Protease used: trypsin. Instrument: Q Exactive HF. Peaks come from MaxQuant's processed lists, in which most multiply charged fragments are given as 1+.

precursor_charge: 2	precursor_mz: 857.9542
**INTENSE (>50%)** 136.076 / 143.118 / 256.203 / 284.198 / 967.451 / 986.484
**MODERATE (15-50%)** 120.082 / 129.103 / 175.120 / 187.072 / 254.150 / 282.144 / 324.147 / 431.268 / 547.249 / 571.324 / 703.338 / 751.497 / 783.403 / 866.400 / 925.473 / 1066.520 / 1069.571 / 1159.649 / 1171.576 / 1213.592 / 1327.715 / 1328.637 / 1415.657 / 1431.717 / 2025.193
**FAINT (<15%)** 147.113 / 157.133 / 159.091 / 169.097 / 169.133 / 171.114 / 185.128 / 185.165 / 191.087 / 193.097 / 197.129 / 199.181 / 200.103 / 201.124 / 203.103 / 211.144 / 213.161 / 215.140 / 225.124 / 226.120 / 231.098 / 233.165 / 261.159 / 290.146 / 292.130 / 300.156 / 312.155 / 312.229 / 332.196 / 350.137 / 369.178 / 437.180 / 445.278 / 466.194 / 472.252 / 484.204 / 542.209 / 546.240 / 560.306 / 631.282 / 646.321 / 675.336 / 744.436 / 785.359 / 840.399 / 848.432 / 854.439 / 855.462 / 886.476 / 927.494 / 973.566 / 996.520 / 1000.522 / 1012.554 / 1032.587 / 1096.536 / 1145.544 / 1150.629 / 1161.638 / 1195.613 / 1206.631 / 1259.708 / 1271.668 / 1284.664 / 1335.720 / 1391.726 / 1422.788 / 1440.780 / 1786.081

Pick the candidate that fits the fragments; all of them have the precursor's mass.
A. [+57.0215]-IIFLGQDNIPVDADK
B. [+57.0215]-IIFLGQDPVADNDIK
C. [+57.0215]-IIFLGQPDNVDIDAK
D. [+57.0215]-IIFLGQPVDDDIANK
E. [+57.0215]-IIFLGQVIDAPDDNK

Result: D, [+57.0215]-IIFLGQPVDDDIANK. Match counts for b and y ions: 8 for A, 9 for B, 8 for C, 13 for D and 9 for E.

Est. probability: 85%
Labelled peaks:
mz,ion
147.113,y1
261.159,y2
332.196,y3
445.278,y4
560.306,y5
675.336,y6
986.484,y9
1171.576,y11
1284.664,y12
1431.717,y13
171.114,b1
284.198,b2
431.268,b3
129.103,y1-H2O
1096.536,y10-H2O
143.118,a1
256.203,a2
300.156,int DIA
312.155,int PVD
542.209,int PVDDD
120.082,imm. F